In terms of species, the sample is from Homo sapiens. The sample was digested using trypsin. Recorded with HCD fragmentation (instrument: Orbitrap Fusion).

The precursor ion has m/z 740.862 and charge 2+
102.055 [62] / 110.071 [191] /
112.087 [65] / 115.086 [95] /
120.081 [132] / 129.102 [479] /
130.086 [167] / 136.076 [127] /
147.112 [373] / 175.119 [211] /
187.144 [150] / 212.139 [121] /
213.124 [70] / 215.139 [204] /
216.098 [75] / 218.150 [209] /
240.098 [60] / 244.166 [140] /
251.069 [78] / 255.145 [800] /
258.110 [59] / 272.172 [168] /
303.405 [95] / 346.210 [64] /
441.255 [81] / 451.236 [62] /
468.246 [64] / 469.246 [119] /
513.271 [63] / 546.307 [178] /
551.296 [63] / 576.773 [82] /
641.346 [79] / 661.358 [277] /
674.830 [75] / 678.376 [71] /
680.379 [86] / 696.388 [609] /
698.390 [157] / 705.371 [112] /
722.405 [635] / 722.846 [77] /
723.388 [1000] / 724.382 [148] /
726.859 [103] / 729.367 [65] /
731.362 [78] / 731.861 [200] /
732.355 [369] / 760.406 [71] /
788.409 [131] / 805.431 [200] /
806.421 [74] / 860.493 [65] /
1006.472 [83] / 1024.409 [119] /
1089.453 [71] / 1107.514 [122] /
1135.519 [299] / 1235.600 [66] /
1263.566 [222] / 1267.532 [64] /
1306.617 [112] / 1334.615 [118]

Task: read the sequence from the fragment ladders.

The precursor's neutral mass is 1479.709 Da, given m/z 740.862 and charge 2+.

We read the y series from the C-terminus, starting from water plus a proton (19.018):
y1 147.112: +128.094 = K
y2 218.150: +71.038 = A
y3 346.210: +128.060 = Q
MH+ - last y ion: 1134.51 = an open gap

b ladder as read from the N-terminus, with a proton (1.007) as the base:
b(n) 513.271: +512.264 = an open gap
b(n) 641.346: +128.075 = Q
b(n) 788.409: +147.063 = F
b(n) 1006.472: +218.063 = a gap that could be A + M(+15.99), or M + S
b(n) 1135.519: +129.047 = E
b(n) 1263.566: +128.047 = Q
b(n) 1334.615: +71.049 = A
How far from the last b ion to MH+ minus water? 128.09 = K

What the steps support is [512.264]QF[218.063]EQAK; they leave the rest open.

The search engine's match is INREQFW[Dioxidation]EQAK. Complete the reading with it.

512.264: INRE, 512.271 by calculation
218.063: W[Dioxidation], 218.069 by calculation
Its calculated mass is 1479.711 Da, and the precursor gives 1479.709.

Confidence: probable
Interpreted peaks:
102.055,imm E
112.087,imm R-NH3
120.081,imm F
129.102,y1-H2O
130.086,y1-NH3
147.112,y1
218.150,y2
346.210,y3
513.271,b4
641.346,b5
731.861,precursor-H2O(2+)
732.355,precursor-NH3(2+)
760.406,a6
788.409,b6
1006.472,b7
1135.519,b8
1235.600,y9-H2O
1263.566,b9
1306.617,a10
1334.615,b10